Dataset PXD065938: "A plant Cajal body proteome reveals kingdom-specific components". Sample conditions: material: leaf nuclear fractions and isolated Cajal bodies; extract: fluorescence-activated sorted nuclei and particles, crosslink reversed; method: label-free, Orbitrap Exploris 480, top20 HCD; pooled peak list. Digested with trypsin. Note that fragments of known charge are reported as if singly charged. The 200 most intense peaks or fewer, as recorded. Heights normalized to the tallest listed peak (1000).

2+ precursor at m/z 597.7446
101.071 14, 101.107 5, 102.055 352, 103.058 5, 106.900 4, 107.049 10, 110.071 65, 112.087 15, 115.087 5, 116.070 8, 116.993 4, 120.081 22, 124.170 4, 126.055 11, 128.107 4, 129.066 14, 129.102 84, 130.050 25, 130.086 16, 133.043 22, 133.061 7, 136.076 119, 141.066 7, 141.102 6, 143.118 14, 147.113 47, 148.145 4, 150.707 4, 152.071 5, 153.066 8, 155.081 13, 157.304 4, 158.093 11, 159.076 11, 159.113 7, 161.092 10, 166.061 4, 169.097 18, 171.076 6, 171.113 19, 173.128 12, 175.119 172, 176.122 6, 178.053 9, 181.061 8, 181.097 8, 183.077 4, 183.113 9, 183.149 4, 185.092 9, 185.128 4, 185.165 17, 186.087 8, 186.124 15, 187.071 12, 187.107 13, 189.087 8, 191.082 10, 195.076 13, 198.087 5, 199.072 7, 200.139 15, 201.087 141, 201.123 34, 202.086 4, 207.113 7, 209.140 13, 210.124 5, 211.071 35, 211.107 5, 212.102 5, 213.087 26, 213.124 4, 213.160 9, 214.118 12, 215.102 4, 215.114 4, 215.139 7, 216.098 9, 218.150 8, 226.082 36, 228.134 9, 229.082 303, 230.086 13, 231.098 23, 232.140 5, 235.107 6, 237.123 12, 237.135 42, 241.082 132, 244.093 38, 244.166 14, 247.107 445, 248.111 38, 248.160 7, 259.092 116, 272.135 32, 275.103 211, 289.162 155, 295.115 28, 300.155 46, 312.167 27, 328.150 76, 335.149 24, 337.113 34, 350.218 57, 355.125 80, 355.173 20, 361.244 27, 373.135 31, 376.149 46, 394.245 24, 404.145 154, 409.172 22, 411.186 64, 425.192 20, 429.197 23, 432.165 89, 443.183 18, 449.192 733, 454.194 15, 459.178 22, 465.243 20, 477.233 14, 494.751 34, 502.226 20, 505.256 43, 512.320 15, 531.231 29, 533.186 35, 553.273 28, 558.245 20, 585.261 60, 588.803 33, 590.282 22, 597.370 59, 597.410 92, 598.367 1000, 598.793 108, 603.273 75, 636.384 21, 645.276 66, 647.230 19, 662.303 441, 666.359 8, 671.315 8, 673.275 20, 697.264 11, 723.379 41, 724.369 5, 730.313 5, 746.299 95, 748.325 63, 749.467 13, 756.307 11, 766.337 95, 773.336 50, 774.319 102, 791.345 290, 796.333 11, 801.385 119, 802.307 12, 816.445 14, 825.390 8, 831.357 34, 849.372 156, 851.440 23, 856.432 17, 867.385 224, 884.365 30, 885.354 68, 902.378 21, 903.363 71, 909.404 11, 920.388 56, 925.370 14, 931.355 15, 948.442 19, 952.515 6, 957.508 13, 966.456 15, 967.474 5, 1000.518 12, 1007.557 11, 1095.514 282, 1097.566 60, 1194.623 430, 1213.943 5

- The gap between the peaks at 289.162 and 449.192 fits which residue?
  Measured gap 160.030 versus residue mass 160.031: a match to cysteine (C) with carbamidomethylation.

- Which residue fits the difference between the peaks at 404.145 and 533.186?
  Difference 129.041, in line with glutamate (E) (residue mass 129.043).

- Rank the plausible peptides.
  #1 [Gln->pyro-Glu]-QYEENVC[Carbamidomethyl]NR | 99%

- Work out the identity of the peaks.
  immonium Q at 101.071; immonium E at 102.055; immonium E 13C at 103.058; immonium R-NH3 at 112.087; immonium C(cam) at 133.043; immonium Y at 136.076; y1-NH3 at 158.093; y1 at 175.119; y1 13C at 176.122; int. NV-CO at 186.124; int. NV at 214.118; int. EN-CO at 216.098; int. EN-H2O at 226.082; int. EE-CO at 231.098; int. EE-H2O at 241.082; int. EN at 244.093; a2 at 247.107; a2 13C at 248.111; int. EE at 259.092; y2-NH3 at 272.135; b2 at 275.103; y2 at 289.162; int. EEN-H2O at 355.125; int. EEN at 373.135; a3 at 376.149; b3 at 404.145; y3-NH3 at 432.165; y3 at 449.192; y4-NH3 at 531.231; b4 at 533.186; y5-NH3 at 645.276; b5 at 647.230; y5 at 662.303; b6 at 746.299; y6-H2O at 773.336; y6-NH3 at 774.319; y6 at 791.345; y7-H2O at 902.378; y7-NH3 at 903.363; y7 at 920.388

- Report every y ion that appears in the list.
  y1, y2, y3, y5, y6 and y7.

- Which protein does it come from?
  Splicing factor U2af small subunit B-like (LOC104212648, A0A1U7VEM4, Nicotiana sylvestris), residues 156 to 164 (shared; other genes: 3).

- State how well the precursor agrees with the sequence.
  -2.1 ppm, based on a calculated m/z of 597.7458.

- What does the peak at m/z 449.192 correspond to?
  At m/z 449.192 the ion is y3, which denotes the last 3 residues (CNR), charge 1+.